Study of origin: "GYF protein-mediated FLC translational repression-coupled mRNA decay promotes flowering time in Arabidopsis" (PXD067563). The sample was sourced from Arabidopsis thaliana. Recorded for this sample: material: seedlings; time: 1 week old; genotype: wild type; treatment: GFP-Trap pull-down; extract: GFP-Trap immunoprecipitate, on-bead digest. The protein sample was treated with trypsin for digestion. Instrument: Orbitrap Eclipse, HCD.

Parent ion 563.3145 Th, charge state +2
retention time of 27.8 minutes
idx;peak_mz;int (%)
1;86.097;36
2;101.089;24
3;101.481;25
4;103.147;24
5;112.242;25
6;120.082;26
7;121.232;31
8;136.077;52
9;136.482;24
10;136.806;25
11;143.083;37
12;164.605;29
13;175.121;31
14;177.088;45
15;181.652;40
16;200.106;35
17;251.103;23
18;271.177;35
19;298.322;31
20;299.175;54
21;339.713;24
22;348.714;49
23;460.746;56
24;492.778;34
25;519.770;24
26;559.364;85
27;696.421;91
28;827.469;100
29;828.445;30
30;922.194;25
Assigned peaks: y1 = 175.121 | y5 = 559.364 | y6 = 696.421 | y6 2+ = 348.714 | y7 = 827.469 | b2 = 143.083 | b3 = 200.106 | b4 = 299.175 | y2-NH3 = 271.177 | y6-H2O 2+ = 339.713 | immonium L/I = 86.097
Likeliest peptide: AAGVMHTVALR
Reliability: near certain, 99%
Mods: none
Error: +1.8 ppm
Share of listed intensity explained: 49%
Bonds covered: 6 of 10
Observed mass: 1124.614 Da
Order not fixed by the main ion series: T7-L10